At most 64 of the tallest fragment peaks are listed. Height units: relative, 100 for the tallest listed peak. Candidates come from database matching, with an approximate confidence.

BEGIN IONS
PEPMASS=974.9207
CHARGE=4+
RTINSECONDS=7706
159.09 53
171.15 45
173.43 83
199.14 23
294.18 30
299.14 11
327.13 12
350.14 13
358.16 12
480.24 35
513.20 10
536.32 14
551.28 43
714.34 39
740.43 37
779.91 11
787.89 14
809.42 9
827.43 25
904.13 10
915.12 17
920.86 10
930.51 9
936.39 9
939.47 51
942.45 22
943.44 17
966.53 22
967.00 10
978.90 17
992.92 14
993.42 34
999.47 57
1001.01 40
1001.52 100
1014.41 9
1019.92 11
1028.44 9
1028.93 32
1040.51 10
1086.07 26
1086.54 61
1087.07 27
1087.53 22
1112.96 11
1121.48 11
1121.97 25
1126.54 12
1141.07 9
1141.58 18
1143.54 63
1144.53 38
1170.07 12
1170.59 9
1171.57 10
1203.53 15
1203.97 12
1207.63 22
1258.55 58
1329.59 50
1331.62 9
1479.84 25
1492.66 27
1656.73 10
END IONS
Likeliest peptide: VVSAEYLNDEKFDDDEDAWYYADGSGDLYAGEFK, probability 0.90
Modifications: none | Elemental formula: C175H238N38O64 | Monoisotopic mass: 3895.6537 Da | Share of listed intensity explained: 36% | Bonds covered: 14 of 33 | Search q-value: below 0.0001 | Protein: Glucan-binding YG repeat protein (ABID13_002364, A0ABV2FXG7) | Residues: 312-345 | Observed mass: 3895.654 Da | Residues the ladder does not order: S3-D17, D23-S25, G31-E32, F33-K34
Peak annotations:
294.18,y2
480.24,y4
551.28,y5
714.34,y6
827.43,y7
942.45,y8
999.47,y9
1258.55,y12
1329.59,y13
1492.66,y14
199.14,b2
992.92,b17(2+)
1028.44,b18(2+)
1121.48,b19(2+)
809.42,y7-H2O
1019.92,b18-NH3(2+)
1112.96,b19-NH3(2+)
171.15,a2
513.20,internal YYAD
159.09,imm. W

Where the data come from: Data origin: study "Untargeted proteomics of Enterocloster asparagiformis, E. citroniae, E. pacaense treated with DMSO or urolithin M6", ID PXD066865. Conditions of this sample: material: cell lysate; treatment: vehicle (DMSO); time: 4 h. The proteins underwent trypsin digestion. The data come from Orbitrap Fusion.